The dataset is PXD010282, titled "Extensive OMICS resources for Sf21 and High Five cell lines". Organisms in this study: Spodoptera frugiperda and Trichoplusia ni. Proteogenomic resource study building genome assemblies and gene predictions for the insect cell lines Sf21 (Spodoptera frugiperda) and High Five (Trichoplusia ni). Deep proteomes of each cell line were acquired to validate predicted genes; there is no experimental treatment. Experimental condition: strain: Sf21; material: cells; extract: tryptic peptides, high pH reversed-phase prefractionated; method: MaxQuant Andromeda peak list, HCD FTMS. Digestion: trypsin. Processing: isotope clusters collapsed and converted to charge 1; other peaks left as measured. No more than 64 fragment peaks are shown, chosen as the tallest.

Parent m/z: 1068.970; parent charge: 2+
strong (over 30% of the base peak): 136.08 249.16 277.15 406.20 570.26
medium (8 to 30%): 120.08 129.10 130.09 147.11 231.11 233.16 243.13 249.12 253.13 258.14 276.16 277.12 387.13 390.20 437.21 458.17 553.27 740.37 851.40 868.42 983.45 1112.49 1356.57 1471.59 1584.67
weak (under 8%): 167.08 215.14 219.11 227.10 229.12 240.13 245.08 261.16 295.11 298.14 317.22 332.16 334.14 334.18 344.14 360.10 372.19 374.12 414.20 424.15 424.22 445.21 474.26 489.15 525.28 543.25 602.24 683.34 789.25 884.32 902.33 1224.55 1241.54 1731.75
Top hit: YLEFLDDEEDQGIYMEK
Certainty: 99%
Modified residues: none
Calculated monoisotopic mass: 2135.9245 Da
Share of listed intensity explained: 86%
Bond coverage: 14 of 16
Observed mass: 2135.925 Da
Termini: one end was not made by the enzyme
Stretches of unproven order: Y1-L2, Y14-M15
Assignments: a2 249.16; b2 277.15; Y immonium 136.08; b3 406.20; y4 570.26; F immonium 120.08; y6 740.37; y12 1471.59; y2-H2O 258.14; int. EF 277.12; y1 147.11; int. LEF 390.20; y2 276.16; int. LE 243.13; y7-NH3 851.40; int. EF-CO 249.12; y8 983.45; int. FL-CO 233.16; y11 1356.57; y1-H2O 129.10; y7 868.42; y9 1112.49; y13 1584.67; b4 553.27; y1-NH3 130.09; int. FL 261.16; y10 1241.54; int. LEF-H2O 372.19; y5 683.34; int. YM 295.11; int. GIY 334.18; a4 525.28; int. LDD 344.14; y14 1731.75; int. DDEE 489.15; int. YME 424.15; int. DDE 360.10; int. DE 245.08; int. DQGI 414.20; int. LD 229.12; int. DEE 374.12; int. LE-CO 215.14